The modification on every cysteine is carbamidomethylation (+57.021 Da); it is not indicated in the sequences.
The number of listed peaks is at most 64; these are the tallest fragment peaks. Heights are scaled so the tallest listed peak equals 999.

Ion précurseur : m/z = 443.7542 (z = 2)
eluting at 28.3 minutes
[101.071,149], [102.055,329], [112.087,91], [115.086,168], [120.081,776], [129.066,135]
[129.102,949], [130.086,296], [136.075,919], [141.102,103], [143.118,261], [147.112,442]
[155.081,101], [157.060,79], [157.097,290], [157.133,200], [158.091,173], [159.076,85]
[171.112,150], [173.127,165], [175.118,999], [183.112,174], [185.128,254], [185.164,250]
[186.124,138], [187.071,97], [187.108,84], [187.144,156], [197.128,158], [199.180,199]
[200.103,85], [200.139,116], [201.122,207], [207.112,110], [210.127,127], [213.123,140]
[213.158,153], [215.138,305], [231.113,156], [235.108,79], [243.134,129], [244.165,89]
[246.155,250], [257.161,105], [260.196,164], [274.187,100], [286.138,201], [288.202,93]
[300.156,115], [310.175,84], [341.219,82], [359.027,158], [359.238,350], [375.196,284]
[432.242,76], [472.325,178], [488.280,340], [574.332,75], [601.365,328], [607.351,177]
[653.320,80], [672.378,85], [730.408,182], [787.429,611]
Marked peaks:
- y1, 175.118
- a2, 129.102
- y7, 787.429
- y4, 488.280
- immonium E, 102.055
- y5, 601.365
- b2, 157.097
- y3, 375.196
- b3, 286.138
- y6, 730.408
- y1-NH3, 158.091
- int GEL, 300.156
- immonium R-NH3, 112.087
Interpretation: VGELIAER
Confidence in the match: fairly high, 85%
Also possible: something else (very low, 15%)
PTMs: none | Chemical formula: C38H67N11O13 | Intensity explained: 34% | Backbone bonds with an ion: 6 of 7 | Measured neutral mass: 885.494 Da | Residues whose order the peaks leave open: A6-E7

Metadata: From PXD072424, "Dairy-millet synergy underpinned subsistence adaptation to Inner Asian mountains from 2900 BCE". Proteins were cut into peptides with trypsin. Acquired on Q Exactive HF.